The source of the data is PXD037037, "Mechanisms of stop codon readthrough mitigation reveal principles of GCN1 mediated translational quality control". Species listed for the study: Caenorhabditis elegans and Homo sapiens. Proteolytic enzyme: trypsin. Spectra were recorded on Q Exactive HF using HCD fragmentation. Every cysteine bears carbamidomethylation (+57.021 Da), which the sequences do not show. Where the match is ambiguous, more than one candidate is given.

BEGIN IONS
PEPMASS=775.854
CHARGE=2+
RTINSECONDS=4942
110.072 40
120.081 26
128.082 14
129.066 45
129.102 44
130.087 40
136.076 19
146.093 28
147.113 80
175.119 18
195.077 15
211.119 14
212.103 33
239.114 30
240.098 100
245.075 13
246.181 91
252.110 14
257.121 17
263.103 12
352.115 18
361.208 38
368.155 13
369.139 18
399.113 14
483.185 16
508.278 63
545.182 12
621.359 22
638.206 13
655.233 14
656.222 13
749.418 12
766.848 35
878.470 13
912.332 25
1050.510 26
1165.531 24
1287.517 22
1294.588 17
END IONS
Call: QQEDGDEQIFDVK, confident, 99%
Mods: none; Monoisotopic mass: 1549.6896 Da; Matched intensity: 74%; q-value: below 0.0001; From protein: Tnp_DDE_dom domain-containing protein (CELE_F26E4.2, O18686); Location: 22-34; Order taken from the database: G5-D6
Annotated peaks:
imm. F	120.081
y1-H2O+	129.102
y1-NH3+	130.087
y1+	147.113
b2-H2O+	239.114
b2-NH3+	240.098
internal-ED	245.075
y2+	246.181
b2+	257.121
internal-FD	263.103
y3+	361.208
b3-H2O+	368.155
b3-NH3+	369.139
b4-H2O+	483.185
y4+	508.278
y5+	621.359
b6-H2O+	655.233
b6-NH3+	656.222
y6+	749.418
prec-H2O++	766.848
y7+	878.470
b8-H2O+	912.332
y9+	1050.510
y10+	1165.531
b11-H2O+	1287.517
y11+	1294.588